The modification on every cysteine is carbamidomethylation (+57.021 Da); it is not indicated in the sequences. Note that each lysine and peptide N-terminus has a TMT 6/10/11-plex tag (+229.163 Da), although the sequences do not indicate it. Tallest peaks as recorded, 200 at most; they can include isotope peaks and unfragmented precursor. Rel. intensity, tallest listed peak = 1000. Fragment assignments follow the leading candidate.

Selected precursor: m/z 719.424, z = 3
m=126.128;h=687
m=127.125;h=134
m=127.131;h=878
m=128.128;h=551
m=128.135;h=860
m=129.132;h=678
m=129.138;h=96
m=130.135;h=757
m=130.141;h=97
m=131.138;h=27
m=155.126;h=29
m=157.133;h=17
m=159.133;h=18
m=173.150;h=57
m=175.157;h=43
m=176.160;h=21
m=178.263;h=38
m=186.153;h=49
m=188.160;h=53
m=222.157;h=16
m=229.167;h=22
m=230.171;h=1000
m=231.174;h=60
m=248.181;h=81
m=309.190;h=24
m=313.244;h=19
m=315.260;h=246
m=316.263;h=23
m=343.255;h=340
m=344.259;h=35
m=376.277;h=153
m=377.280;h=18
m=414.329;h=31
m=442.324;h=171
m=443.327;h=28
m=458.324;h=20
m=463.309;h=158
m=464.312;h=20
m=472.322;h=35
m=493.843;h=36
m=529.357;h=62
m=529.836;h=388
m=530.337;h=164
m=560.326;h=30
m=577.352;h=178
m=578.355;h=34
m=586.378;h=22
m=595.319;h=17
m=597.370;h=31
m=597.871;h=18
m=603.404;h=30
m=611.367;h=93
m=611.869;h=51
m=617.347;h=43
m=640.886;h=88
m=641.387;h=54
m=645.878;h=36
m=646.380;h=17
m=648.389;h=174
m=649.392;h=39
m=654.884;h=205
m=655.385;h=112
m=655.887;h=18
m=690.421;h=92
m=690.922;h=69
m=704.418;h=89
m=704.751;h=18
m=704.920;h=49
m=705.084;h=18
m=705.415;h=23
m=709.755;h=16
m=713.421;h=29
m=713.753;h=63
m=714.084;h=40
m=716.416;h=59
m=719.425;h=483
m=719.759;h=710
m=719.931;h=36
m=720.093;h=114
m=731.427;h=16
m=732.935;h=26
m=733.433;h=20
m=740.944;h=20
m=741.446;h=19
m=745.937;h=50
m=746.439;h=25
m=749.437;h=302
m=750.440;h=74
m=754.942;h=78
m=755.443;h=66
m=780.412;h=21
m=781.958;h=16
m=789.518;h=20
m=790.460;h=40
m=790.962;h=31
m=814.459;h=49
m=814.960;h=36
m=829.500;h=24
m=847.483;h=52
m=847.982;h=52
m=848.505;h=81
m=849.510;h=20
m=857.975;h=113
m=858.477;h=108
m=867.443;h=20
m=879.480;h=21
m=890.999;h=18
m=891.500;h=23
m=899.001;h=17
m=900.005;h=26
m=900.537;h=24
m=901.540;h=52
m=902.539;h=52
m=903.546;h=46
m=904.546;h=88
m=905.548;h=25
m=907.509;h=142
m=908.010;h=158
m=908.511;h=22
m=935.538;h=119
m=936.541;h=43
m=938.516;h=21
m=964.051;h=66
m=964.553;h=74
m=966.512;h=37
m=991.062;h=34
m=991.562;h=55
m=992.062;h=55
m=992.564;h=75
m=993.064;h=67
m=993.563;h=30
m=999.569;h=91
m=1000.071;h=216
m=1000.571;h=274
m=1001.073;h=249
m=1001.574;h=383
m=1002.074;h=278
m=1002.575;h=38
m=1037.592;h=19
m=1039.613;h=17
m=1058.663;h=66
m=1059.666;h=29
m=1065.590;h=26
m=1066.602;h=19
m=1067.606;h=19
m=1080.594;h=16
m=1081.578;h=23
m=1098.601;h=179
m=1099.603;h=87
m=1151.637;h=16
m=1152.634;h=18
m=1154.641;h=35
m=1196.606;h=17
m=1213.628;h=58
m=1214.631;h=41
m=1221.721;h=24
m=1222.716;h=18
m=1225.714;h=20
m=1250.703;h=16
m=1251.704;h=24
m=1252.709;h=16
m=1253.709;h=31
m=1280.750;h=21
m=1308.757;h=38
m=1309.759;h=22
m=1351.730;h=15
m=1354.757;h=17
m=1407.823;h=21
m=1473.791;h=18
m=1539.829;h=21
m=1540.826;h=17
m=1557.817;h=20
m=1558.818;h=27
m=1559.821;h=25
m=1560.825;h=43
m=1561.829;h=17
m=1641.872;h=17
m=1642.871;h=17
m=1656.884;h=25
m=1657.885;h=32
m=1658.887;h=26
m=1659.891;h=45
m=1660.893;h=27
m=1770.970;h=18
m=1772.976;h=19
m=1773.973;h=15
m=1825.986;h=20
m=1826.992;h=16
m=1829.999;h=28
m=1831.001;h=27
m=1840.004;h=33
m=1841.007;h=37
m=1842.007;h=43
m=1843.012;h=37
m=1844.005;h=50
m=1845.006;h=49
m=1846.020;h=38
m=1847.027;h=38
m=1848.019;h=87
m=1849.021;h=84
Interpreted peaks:
- y1 +K, 376.277
- y2 +S, 463.309
- y3 +N, 577.352
- y4 +A, 648.389
- y5 +T, 749.437
- y6 +V, 848.505
- y7 +S, 935.538
- y8 +Y, 1098.601
- y9 +D, 1213.628
- y11++ +GK, 814.459
- y12++ +S, 857.975
- y13++ +V, 907.509
- b1 +I, 343.255
- b2 +V, 442.324
- b3 +S, 529.357
- b4 +G, 586.378
- b5++ +K, 472.322
- b6 +D, 1058.663
- b6++, 529.836
- b7 +Y, 1221.721
- b7++, 611.367
- b8 +S, 1308.757
- b8++, 654.884
- b9 +V, 1407.823
- b9++, 704.418
- b10++ +T, 754.942
- b11++ +A, 790.460
- b12++ +N, 847.483
- b13++ +S, 890.999
- y3-NH3, 560.326
- y5-H2O, 731.427
- y8-H2O, 1080.594
- y8-NH3, 1081.578
- y9-NH3, 1196.606
- y13-NH3++, 899.001
- b8-H2O++, 645.878
- b10-H2O++, 745.937
- a1, 315.260
- a2, 414.329
- precursor-H2O+++, 713.421
- precursor-NH3+++, 713.753
- precursor+++, 719.425
- int SGKD, 617.347
- whole tag, 230.171
- tag reporter, 126.128
- tag reporter, 127.125
- tag reporter, 127.131
- tag reporter, 128.128
- tag reporter, 128.135
- tag reporter, 129.132
- tag reporter, 129.138
- tag reporter, 130.135
- tag reporter, 130.141
- tag reporter, 131.138
- whole tag isotope, 231.174
- a1 isotope, 316.263
- b1 isotope, 344.259
- y1 isotope, 377.280
- b2 isotope, 443.327
- y2 isotope, 464.312
- b6++ isotope, 530.337
- y3 isotope, 578.355
- b7++ isotope, 611.869
- b8-H2O++ isotope, 646.380
- y4 isotope, 649.392
- b8++ isotope, 655.385
- b8++ 2nd isotope, 655.887
- b9++ isotope, 704.920
- precursor-NH3+++ isotope, 714.084
- precursor+++ isotope, 719.759
- precursor+++ 2nd isotope, 720.093
- b10-H2O++ isotope, 746.439
- y5 isotope, 750.440
- b10++ isotope, 755.443
- b11++ isotope, 790.962
- y11++ isotope, 814.960
- b12++ isotope, 847.982
- y6 isotope, 849.510
- y12++ isotope, 858.477
- b13++ isotope, 891.500
- y13++ isotope, 908.010
- y13++ 2nd isotope, 908.511
- y7 isotope, 936.541
- b6 isotope, 1059.666
- y8 isotope, 1099.603
- y9 isotope, 1214.631
- b7 isotope, 1222.716
- b8 isotope, 1309.759
Candidate: IVSGKDYSVTANSK
Confidence in the match: 0.99
Bonds covered: 13 of 13
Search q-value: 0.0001
Precursor neutral mass: 2155.250 Da
Residues whose order the peaks leave open: none

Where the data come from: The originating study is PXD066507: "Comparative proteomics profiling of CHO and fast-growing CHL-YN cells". The sample is from Cricetulus griseus. Recorded for this sample: tmt channels: CHO-K1-IgG cells, CHL-YN-IgG cells, lung tissue (triplicates); fraction: 24. The proteins underwent trypsin digestion. Instrument used: Orbitrap Fusion Lumos. Fragmentation used: HCD.